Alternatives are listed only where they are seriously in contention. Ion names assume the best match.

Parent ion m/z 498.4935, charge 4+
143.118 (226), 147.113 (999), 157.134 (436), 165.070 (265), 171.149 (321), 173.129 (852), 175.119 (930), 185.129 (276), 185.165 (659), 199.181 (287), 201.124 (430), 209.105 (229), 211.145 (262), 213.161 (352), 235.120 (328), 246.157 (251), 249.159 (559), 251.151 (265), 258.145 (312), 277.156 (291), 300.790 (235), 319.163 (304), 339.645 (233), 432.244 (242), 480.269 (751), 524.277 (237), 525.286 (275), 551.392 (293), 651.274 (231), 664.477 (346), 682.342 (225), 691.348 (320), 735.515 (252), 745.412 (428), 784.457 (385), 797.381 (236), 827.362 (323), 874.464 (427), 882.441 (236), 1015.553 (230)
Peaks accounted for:
* 147.113 = y1
* 745.412 = y6
* 874.464 = y7
* 258.145 = y2-H2O
Peptide candidates:
#1 M(+15.99)QEEAHYLVEAIREEK: 60%
Observed mass: 1989.945 Da

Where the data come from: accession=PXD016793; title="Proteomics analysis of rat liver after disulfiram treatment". Source organism: Rattus norvegicus. The protease used was trypsin. Instrument: Q Exactive (fragmentation by HCD).